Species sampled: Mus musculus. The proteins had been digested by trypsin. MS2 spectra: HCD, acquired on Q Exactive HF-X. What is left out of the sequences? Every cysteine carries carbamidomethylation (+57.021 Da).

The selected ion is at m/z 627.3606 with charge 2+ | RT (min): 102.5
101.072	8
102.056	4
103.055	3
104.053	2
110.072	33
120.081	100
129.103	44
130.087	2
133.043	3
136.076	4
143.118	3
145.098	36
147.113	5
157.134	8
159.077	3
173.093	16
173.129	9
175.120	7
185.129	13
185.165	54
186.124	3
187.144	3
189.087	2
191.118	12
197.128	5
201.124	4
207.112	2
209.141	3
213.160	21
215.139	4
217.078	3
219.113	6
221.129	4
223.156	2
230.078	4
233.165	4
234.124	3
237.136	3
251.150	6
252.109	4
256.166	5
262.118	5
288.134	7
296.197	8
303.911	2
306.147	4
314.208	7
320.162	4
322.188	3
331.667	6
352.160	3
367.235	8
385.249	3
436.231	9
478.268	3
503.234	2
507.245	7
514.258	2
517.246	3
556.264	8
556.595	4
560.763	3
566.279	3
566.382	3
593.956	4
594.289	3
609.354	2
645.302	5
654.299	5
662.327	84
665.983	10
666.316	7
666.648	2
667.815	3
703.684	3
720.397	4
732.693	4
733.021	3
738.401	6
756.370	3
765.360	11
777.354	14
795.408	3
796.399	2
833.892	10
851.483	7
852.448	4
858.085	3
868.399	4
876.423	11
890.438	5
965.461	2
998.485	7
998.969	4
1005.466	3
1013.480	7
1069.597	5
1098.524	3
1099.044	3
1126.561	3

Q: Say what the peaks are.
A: 147.113 = y1, 609.354 = y5, 738.401 = y6, 851.483 = y7, 1069.597 = y9, 185.129 = b2, 256.166 = b3, 129.103 = y1-H2O, 130.087 = y1-NH3, 720.397 = y6-H2O, 157.134 = a2, 102.056 = imm(E), 120.081 = imm(F)

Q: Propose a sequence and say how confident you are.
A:
- LAAFLETTFLK 99%

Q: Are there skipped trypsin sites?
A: None present.

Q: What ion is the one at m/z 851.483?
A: m/z 851.483 represents y7, namely the last 7 residues (LETTFLK), charge 1+.

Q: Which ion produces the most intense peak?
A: The ion imm(F) gives the peak at m/z 120.081; it corresponds to the immonium ion of phenylalanine.

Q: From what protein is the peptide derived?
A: Nuclear receptor-binding protein 2 (Nrbp2, Q91V36), residues 483 to 493.